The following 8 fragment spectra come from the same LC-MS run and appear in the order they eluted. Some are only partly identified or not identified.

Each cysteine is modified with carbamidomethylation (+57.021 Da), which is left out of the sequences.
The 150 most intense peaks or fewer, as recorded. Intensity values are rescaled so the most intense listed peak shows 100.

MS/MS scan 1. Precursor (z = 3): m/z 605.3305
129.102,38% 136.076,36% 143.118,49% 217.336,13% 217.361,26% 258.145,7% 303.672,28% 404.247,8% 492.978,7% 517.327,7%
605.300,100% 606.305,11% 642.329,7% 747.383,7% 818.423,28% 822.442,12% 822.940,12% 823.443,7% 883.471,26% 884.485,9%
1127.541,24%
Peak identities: 404.247: y3 | 517.327: y4 | 747.383: y6 | 818.423: y7 | 822.442: y15²⁺ | 883.471: b9 | 129.102: y1-H2O | 258.145: y2-H2O | 143.118: a2 | 136.076: imm(Y) | 822.940: y15²⁺ 13C | 823.443: y15²⁺ 13C2
Peptide: GLYGRPPAAIADDIKEK
Probability correct: 0.90
Cleavages seen: 6 of 16
Order taken from the database: G1-L2, Y3-A9, K15-K17

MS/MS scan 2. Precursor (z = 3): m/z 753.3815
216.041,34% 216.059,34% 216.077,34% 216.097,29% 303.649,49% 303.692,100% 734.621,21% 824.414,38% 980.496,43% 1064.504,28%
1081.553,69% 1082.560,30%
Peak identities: 824.414: y7 | 980.496: y9 | 1081.553: y10 | 1064.504: b10 | 1082.560: y10 13C
Peptide: VGSQSEKYQGITGVQESVAYK
Probability correct: 0.60
Other candidates: anything else [0.40]

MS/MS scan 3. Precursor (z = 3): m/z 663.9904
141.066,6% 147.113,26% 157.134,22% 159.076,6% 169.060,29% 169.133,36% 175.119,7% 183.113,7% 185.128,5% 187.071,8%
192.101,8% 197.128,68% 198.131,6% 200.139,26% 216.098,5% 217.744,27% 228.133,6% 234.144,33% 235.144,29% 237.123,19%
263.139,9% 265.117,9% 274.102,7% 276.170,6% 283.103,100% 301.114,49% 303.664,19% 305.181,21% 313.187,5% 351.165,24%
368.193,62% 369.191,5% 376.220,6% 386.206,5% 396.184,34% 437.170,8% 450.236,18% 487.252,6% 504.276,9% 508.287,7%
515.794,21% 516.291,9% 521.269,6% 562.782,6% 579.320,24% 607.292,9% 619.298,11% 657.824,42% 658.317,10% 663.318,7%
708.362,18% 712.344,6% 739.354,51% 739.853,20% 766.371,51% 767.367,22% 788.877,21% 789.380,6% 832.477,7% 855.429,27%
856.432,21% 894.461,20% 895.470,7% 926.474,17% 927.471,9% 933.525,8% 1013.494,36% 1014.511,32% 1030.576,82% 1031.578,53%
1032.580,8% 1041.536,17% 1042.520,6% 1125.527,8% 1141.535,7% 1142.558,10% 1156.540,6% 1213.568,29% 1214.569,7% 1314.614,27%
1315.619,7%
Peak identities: 147.113: y1 | 234.144: y2 | 305.181: y3 | 376.220: y4 | 504.276: y5 | 619.298: y6 | 766.371: y7 | 894.461: y8 | 1041.536: y9 | 521.269: y9²⁺ | 1156.540: y10 | 1213.568: y11 | 607.292: y11²⁺ | 1314.614: y12 | 657.824: y12²⁺ | 739.354: y13²⁺ | 788.877: y14²⁺ | 187.071: b2 | 301.114: b3 | 487.252: y5-NH3 | 169.060: b2-H2O | 283.103: b3-H2O | 396.184: b4-H2O | 159.076: a2 | 658.317: precursor-NH3³⁺ | 200.139: int. NI-CO | 228.133: int. NI | 235.144: int. VY-CO | 237.123: int. YT-CO | 263.139: int. VY | 265.117: int. YT | 274.102: int. TGD | 276.170: int. FK | 739.853: y13²⁺ 13C | 789.380: y14²⁺ 13C | 895.470: y8 13C | 1214.569: y11 13C | 1315.619: y12 13C
Peptide: EGNIVYTGDFKFDQAASK
Probability correct: 0.99
Cleavages seen: 16 of 17
Order taken from the database: E1-G2
Further peaks fit a co-eluting peptide: AIQSAFEAGYLR, 2+, precursor 663.35. Ions: 175.119: y1 | 185.128: b2 | 313.187: b3 | 508.287: y4 | 579.320: y5 | 708.362: y6 | 855.429: y7 | 926.474: y8

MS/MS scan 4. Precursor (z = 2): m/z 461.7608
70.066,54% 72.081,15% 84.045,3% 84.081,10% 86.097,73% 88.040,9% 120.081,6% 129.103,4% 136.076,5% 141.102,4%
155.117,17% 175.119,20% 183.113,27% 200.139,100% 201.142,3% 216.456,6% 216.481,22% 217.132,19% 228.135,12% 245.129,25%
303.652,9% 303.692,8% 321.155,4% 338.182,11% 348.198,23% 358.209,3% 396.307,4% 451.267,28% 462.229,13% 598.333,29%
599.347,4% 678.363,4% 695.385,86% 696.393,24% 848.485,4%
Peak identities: 175.119: y1 | 338.182: y2 | 451.267: y3 | 598.333: y4 | 695.385: y5 | 348.198: y5²⁺ | 228.135: b2 | 321.155: y2-NH3 | 678.363: y5-NH3 | 200.139: a2 | 217.132: int. PF-CO | 245.129: int. PF | 70.066: imm(P) | 86.097: imm(L/I) | 120.081: imm(F) | 136.076: imm(Y) | 201.142: a2 13C | 696.393: y5 13C
Peptide: NLPFIYR
Probability correct: 0.99
Cleavages seen: 5 of 6
Order taken from the database: N1-L2

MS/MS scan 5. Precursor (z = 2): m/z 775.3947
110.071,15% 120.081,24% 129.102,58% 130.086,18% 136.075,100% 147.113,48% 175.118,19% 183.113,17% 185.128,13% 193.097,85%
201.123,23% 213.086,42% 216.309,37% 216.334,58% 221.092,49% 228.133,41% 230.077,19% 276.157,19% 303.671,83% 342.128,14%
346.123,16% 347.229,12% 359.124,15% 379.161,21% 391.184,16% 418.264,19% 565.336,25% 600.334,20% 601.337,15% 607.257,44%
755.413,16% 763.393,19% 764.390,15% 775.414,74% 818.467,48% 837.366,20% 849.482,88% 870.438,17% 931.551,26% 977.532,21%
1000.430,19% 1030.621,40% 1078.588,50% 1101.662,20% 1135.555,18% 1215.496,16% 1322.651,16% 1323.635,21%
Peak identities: 147.113: y1 | 347.229: y3 | 418.264: y4 | 565.336: y5 | 849.482: y8 | 977.532: y9 | 1078.588: y10 | 1322.651: y12 | 228.133: b2 | 129.102: y1-H2O | 130.086: y1-NH3 | 346.123: int. DET | 120.081: imm(F)
Peptide: INDETQGNIFASIK
Probability correct: 0.99
Cleavages seen: 8 of 13
Order taken from the database: I1-N2, D3-E4, G7-I9, S12-I13

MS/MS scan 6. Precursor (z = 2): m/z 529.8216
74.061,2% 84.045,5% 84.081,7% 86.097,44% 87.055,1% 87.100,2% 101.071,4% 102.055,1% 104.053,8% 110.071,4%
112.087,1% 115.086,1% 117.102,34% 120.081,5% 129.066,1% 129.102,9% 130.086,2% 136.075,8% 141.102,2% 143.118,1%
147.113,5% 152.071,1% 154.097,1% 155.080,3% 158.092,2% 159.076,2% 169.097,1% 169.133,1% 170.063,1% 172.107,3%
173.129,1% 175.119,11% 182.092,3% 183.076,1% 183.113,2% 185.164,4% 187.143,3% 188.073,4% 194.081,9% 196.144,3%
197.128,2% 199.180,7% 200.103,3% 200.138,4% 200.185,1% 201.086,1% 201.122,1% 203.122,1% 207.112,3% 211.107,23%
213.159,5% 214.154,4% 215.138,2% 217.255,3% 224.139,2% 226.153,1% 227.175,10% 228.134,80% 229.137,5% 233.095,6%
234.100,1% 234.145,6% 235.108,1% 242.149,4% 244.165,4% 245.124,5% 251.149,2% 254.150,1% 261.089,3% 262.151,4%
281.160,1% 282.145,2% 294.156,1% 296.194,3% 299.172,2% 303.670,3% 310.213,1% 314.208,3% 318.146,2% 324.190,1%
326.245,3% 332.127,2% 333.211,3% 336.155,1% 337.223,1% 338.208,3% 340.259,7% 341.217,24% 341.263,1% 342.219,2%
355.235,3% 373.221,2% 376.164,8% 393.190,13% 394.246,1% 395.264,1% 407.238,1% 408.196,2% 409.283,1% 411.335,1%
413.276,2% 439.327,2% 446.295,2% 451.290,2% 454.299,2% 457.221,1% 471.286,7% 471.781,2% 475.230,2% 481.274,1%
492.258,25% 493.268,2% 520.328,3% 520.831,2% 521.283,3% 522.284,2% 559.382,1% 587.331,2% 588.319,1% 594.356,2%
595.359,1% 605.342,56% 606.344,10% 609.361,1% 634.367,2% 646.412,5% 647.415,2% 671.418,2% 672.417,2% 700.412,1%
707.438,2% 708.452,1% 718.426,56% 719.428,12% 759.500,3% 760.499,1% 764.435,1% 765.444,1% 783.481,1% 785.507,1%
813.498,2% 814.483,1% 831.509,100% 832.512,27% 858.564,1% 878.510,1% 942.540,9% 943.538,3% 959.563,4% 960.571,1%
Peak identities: 175.119: y1 | 262.151: y2 | 393.190: y3 | 492.258: y4 | 605.342: y5 | 718.426: y6 | 831.509: y7 | 959.563: y8 | 228.134: b2 | 341.217: b3 | 454.299: b4 | 158.092: y1-NH3 | 245.124: y2-NH3 | 376.164: y3-NH3 | 475.230: y4-NH3 | 587.331: y5-H2O | 588.319: y5-NH3 | 700.412: y6-H2O | 813.498: y7-H2O | 814.483: y7-NH3 | 942.540: y8-NH3 | 471.286: y8-H2O²⁺ | 211.107: b2-NH3 | 324.190: b3-NH3 | 200.138: a2 | 185.164: int. LV-CO | 199.180: int. LI-CO | 213.159: int. LV | 214.154: int. QL-CO | 227.175: int. LI | 242.149: int. QL | 318.146: int. VMS | 326.245: int. ILV | 340.259: int. LIL | 355.235: int. QLI | 439.327: int. LILV | 84.045: imm(Q-NH3) | 86.097: imm(L/I) | 101.071: imm(Q) | 104.053: imm(M) | 112.087: imm(R-NH3) | 87.100: imm(L/I) 13C | 200.185: int. LI-CO 13C | 229.137: b2 13C | 341.263: int. LIL 13C | 342.219: b3 13C | 606.344: y5 13C | 719.428: y6 13C | 832.512: y7 13C | 943.538: y8-NH3 13C | 960.571: y8 13C
Peptide: VQLILVMSR
Probability correct: 0.99
Cleavages seen: 8 of 8
Order taken from the database: none

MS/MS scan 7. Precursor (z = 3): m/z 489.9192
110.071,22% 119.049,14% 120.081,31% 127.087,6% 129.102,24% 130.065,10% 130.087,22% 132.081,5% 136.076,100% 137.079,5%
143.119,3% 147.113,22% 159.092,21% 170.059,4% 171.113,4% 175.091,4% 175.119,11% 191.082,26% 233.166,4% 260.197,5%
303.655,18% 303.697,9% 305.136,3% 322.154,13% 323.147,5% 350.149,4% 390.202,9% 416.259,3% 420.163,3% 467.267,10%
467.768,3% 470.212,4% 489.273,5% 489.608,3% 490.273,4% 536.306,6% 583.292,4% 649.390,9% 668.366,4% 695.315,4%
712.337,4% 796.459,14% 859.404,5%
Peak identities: 147.113: y1 | 260.197: y2 | 536.306: y4 | 649.390: y5 | 796.459: y6 | 467.267: y7²⁺ | 350.149: b2 | 129.102: y1-H2O | 130.087: y1-NH3 | 322.154: a2 | 323.147: int. ANH | 390.202: int. FIE | 470.212: int. ANHF | 110.071: imm(H) | 120.081: imm(F) | 136.076: imm(Y) | 159.092: imm(W) | 137.079: imm(Y) 13C | 467.768: y7²⁺ 13C
Peptide: YWANHFIEFLK
Probability correct: 0.99
Cleavages seen: 7 of 10
Order taken from the database: Y1-W2, A3-N4, E8-F9

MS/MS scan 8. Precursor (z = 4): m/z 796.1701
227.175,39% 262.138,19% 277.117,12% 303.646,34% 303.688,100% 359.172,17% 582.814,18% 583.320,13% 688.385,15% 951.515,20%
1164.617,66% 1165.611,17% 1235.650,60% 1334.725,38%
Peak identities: 262.138: y2 | 688.385: y6 | 1164.617: y10 | 582.814: y10²⁺ | 1235.650: y11 | 1334.725: y12 | 227.175: b2 | 951.515: b9-H2O | 277.117: int. FE | 359.172: int. LMN | 583.320: y10²⁺ 13C | 1165.611: y10 13C
Peptide: IIIAQDVESMFELMNLVAPEHLEIAIDK
Probability correct: 0.60
Other candidates: anything else [0.40]

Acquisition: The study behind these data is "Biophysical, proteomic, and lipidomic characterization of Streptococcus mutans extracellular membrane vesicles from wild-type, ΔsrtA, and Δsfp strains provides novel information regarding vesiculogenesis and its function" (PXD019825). Organism(s): Streptococcus mutans serotype C. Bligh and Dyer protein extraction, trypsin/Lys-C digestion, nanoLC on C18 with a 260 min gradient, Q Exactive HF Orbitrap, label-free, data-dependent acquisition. Sample conditions: material: cytoplasmic membrane; medium: Terleckyj defined medium; genotype: wild type. Protein cleavage by trypsin. Instrument: Q Exactive HF.